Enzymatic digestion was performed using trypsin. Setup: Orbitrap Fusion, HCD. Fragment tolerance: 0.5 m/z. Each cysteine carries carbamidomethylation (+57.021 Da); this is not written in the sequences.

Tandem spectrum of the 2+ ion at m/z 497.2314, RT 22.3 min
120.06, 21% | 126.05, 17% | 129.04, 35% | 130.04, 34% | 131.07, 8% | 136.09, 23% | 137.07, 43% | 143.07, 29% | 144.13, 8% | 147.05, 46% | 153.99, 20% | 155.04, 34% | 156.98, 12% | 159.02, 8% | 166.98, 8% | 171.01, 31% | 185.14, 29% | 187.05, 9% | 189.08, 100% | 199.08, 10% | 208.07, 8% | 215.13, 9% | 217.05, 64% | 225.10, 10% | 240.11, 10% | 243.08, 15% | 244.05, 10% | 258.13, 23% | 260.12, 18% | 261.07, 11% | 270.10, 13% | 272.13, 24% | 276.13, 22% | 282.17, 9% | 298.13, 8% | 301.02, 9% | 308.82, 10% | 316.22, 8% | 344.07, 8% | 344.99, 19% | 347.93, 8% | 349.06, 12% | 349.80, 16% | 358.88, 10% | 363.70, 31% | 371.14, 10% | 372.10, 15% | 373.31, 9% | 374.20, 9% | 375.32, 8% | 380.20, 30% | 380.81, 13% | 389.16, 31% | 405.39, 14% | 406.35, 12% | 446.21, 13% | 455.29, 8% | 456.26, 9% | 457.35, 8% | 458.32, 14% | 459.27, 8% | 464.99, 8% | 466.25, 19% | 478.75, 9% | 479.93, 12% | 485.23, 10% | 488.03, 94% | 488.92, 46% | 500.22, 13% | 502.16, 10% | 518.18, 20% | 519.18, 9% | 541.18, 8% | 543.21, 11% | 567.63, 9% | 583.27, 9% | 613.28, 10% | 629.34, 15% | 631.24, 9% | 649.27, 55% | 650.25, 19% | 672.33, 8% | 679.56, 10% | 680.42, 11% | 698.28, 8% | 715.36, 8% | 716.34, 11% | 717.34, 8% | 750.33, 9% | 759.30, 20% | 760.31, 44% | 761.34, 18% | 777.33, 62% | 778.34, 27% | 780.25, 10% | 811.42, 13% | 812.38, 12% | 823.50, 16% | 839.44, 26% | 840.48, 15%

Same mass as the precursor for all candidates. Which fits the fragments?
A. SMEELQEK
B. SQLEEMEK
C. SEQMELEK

C

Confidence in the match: 99%
Ion assignments: 147.05 (y1); 276.13 (y2); 389.16 (y3); 518.18 (y4); 649.27 (y5); 777.33 (y6); 217.05 (b2); 129.04 (y1-H2O); 258.13 (y2-H2O); 371.14 (y3-H2O); 500.22 (y4-H2O); 631.24 (y5-H2O); 759.30 (y6-H2O); 199.08 (b2-H2O); 189.08 (a2); 488.03 (prec-H2O²⁺); 519.18 (y4 isotope); 650.25 (y5 isotope); 778.34 (y6 isotope)